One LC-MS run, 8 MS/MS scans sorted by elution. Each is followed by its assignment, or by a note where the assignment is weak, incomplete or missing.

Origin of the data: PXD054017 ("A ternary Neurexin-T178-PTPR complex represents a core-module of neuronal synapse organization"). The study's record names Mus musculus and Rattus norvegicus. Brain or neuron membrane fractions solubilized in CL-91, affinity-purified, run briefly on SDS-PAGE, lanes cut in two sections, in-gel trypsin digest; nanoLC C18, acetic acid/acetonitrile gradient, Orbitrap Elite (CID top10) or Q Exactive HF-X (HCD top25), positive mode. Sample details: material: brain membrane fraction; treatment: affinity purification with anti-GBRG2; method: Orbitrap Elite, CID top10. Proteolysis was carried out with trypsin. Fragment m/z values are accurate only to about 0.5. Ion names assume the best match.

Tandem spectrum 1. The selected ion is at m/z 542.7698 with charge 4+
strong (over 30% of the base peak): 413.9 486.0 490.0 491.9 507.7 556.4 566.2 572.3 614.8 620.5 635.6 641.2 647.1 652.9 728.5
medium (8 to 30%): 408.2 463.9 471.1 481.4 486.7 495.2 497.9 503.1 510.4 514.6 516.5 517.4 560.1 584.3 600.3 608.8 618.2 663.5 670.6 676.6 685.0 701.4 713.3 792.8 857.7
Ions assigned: 471.1 is y4, 600.3 is y5 +E, 491.9 is y8++ +RPE, 556.4 is y9++ +E, 620.5 is y10++ +K, 685.0 is y11++ +E, 728.5 is y12++ +S, 486.0 is y12+++, 792.8 is y13++ +E, 857.7 is y14++ +E, 572.3 is y14+++, 614.8 is y15+++ +K, 652.9 is y16+++ +N, 584.3 is b5, 713.3 is b6 +E, 413.9 is y7++ or y10+++
Top candidate: [Formyl]-LANKEESEKERPEEQAPR [80%]

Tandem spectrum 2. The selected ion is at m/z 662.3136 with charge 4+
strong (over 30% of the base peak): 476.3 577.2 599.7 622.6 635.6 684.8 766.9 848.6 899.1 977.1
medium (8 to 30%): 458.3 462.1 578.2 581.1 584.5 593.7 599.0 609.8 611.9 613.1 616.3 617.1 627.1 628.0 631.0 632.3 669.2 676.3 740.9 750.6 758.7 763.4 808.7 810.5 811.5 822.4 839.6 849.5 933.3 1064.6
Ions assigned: 462.1 is y5, 577.2 is y6 +N[Deamidated], 676.3 is y7 +V, 763.4 is y8 +S, 476.3 is y10++ +TS, 766.9 is b14++, 848.6 is b15++ +Y, 839.6 is b15-H2O++, 977.1 is b18-H2O++, 822.4 is a7, 599.7 is y18+++ or b16+++, 899.1 is y18++ or b16++, 578.2 is y6 isotope
Top candidate: KTLTENYAARPDGDYTSSVN[Deamidated]GGNSK [85%]
Modified residues: deamidation on N20
Chemical formula: C110H172N32O44
Calculated monoisotopic mass: 2645.2205 Da
Precursor mass error: +1.8 ppm
Backbone bonds with an ion: 6 of 24
Order not shown by the fragments: K1-D14, T16-S17, G21-K25

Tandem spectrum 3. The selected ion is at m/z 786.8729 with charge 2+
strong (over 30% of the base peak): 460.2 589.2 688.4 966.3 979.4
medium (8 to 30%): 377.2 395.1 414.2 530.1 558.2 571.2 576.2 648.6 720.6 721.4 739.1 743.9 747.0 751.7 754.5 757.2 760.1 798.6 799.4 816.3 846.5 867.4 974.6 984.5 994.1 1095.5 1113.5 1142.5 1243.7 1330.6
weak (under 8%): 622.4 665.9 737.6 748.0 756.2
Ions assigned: 460.2 is y4, 589.2 is y5 +E, 688.4 is y6 +V, 816.3 is y7 +Q, 979.4 is y8 +Y, 1142.5 is y9 +Y, 1243.7 is y10 +T, 622.4 is y10++, 1330.6 is y11 +S, 665.9 is y11++, 757.2 is b6, 984.5 is b8 +QV, 1113.5 is b9 +E, 571.2 is y5-H2O, 799.4 is y7-NH3, 414.2 is b4-NH3, 576.2 is b5-H2O, 867.4 is b7-H2O, 1095.5 is b9-H2O
Top candidate: ELSTYYQVEPS[Formyl]TK [55%]; or ELSTYYQVEPST[Formyl]K [30%]

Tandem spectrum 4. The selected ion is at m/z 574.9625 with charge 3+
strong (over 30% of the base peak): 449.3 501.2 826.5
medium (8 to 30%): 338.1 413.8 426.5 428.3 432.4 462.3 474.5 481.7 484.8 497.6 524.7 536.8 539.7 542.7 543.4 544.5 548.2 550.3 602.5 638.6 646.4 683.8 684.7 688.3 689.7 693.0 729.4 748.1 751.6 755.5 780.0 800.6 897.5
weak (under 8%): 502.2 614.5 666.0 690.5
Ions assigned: 428.3 is y4, 614.5 is y5 +W, 729.4 is y6 +S[Formyl], 800.6 is y7 +A, 897.5 is y8 +P, 449.3 is y8++, 484.8 is y9++ +A, 646.4 is y12++ +PPE, 432.4 is b3 +RFQ, 755.5 is b6 +PPE, 826.5 is b7 +A, 413.8 is b7++, 462.3 is b8++ +P
Top candidate: RFQPPEAPAS[Formyl]WPGVR [90%]
Modified residues: formylation on S10
Chemical formula: C79H115N23O21
Calculated monoisotopic mass: 1721.8638 Da
Precursor mass error: +1.1 ppm
Backbone bonds with an ion: 7 of 14
Order not shown by the fragments: R1-Q3, P4-E6, P12-R15

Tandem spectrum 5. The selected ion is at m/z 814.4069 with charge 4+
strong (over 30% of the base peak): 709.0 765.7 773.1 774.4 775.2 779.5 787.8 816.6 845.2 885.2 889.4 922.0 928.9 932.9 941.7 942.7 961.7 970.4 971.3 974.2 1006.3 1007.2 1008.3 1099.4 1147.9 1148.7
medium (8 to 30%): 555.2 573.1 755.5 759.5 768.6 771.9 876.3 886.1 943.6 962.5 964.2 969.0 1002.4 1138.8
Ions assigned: 773.1 is y13++, 816.6 is y14++ +S, 885.2 is y15++ +H, 941.7 is y16++ +I, 1006.3 is y17++ +E, 1099.4 is y18++ +W, 1147.9 is y19++ +P, 765.7 is y19+++, 573.1 is b5, 970.4 is b24+++, 1138.8 is y19-H2O++, 555.2 is b5-H2O
Top candidate: [Formyl]-SIDKTEVC[Carbamidomethyl]PWEIHSQSLLEDENRLISK [40%]; or S[Formyl]IDKTEVC[Carbamidomethyl]PWEIHSQSLLEDENRLISK [20%]; or SIDKT[Formyl]EVC[Carbamidomethyl]PWEIHSQSLLEDENRLISK [10%]; or SIDK[Formyl]TEVC[Carbamidomethyl]PWEIHSQSLLEDENRLISK [10%]

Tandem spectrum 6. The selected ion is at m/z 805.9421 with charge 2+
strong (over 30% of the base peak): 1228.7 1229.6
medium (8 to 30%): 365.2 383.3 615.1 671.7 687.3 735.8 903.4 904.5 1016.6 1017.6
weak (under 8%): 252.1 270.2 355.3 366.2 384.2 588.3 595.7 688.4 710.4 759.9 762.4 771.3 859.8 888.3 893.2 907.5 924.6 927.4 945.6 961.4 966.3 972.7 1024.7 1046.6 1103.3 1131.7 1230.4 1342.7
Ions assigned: 588.3 is y5, 687.3 is y6 +V, 903.4 is y8 +TD, 1016.6 is y9 +L, 1131.7 is y10 +D, 1228.7 is y11 +P, 615.1 is y11++, 671.7 is y12++ +I, 735.8 is y13++ +K, 270.2 is b2 +[Formyl]-IK, 383.3 is b3 +I, 924.6 is b8, 252.1 is b2-H2O, 365.2 is b3-H2O, 907.5 is b8-NH3, 355.3 is a3, 384.2 is b3 isotope
Top candidate: [Formyl]-IKIPDLTDVNAIDR [85%]; or IK[Formyl]IPDLTDVNAIDR [5%]
Modified residues: formylation on the N-terminus
Chemical formula: C70H119N19O24
Calculated monoisotopic mass: 1609.8675 Da
Precursor mass error: +1.3 ppm
Backbone bonds with an ion: 8 of 13
Order not shown by the fragments: T7-D8, N10-R14

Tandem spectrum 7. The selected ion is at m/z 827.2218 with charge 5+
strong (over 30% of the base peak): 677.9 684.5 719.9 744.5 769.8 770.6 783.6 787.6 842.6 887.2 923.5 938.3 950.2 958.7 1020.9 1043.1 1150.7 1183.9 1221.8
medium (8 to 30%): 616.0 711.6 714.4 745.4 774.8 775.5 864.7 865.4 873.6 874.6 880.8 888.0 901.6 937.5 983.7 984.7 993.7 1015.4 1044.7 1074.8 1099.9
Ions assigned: 993.7 is y8, 887.2 is y15++, 937.5 is y16++ +T, 873.6 is b15++, 958.7 is b17++ +VA, 1015.4 is b18++ +L, 865.4 is b23+++
Top candidate: VKVENHYDFQDIASVVALTQTYATAEPFIDAKYDIR with an M+1 precursor [65%]; or VKVEN[Deamidated]HYDFQDIASVVALTQTYATAEPFIDAKYDIR [15%]

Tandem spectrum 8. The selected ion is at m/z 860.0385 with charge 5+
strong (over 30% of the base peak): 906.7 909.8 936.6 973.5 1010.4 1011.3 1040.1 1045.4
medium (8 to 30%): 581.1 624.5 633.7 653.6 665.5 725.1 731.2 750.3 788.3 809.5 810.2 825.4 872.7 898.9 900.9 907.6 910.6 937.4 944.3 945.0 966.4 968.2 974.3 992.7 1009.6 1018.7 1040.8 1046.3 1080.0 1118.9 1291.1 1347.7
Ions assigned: 872.7 is y14++, 906.7 is y22+++, 944.3 is y23+++ +L, 973.5 is y24+++ +S, 1040.1 is y26+++ +SL, 1291.1 is y33+++, 992.7 is b9, 968.2 is b18++, 653.6 is b6 or y10++, 750.3 is b7 or y18+++
Top candidate: LPTIDLPIESVSLSLQDLIGYFHPPDEHLEHEDKQNR with an M+1 precursor [85%]
Modified residues: none
Chemical formula: C192H296N50O62
Calculated monoisotopic mass: 4294.1546 Da
Backbone bonds with an ion: 8 of 36
Order not shown by the fragments: L1-I4, D5-E9, S10-V11, S12-L13, Q16-L18, I19-H23, P24-R37